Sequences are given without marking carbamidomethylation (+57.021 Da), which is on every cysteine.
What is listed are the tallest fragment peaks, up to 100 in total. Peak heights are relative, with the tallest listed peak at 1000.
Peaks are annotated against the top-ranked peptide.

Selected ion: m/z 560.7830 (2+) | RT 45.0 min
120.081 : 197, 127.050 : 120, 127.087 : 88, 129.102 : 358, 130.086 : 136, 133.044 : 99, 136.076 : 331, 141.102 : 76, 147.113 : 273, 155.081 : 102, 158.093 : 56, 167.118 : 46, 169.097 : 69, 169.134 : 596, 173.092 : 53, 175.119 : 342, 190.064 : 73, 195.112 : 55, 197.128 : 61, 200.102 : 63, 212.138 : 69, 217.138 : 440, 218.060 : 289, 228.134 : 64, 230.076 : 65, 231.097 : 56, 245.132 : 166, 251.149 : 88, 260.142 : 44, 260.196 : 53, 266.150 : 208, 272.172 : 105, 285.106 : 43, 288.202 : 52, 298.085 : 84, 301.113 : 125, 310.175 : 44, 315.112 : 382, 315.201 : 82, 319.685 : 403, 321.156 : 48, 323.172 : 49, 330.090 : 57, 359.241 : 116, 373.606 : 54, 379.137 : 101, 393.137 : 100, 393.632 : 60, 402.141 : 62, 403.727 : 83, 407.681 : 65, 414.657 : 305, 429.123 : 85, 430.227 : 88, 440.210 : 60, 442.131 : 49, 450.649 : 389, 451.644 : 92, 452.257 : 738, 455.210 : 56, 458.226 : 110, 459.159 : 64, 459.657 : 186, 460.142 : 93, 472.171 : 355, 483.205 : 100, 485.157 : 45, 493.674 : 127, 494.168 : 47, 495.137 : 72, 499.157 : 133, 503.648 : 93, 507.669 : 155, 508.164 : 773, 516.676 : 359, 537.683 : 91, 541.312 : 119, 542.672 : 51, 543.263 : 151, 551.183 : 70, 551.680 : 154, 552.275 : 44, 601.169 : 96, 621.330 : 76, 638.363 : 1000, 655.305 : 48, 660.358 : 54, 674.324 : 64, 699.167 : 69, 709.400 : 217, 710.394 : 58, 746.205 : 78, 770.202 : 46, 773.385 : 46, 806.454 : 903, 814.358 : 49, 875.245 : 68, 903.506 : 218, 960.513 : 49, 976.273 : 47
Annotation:
a1+	133.044
y1-NH3+	158.093
y1+	175.119
a2+	190.064
b2+	218.060
PPA internal	266.150
y2+	272.172
b3+	315.112
y6++	319.685
GPPA internal	323.172
y8++	403.727
y9++	452.257
a5+	455.210
b5+	483.205
y5+	541.312
precursor-NH3++	552.275
y6+	638.363
y7+	709.400
y8+	806.454
y9+	903.506
Putative peptide: CGPPAPPTAPR
Match confidence: 99%
Modifications: only the fixed ones
Chemical formula: C48H77N15O14S
Theoretical neutral mass: 1119.5495 Da
Precursor mass error: +1.7 ppm
Bond coverage: 7 of 10
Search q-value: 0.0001
Observed mass: 1119.551 Da
Order not fixed by the main ion series: C1-G2, P7-A9

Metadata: The origin of the sample is Bombyx mori. Sample details: material: whole animal; time: egg, freshly laid (white); stage: egg. Enzyme: trypsin. Spectra from Orbitrap Exploris 480, fragmentation method HCD.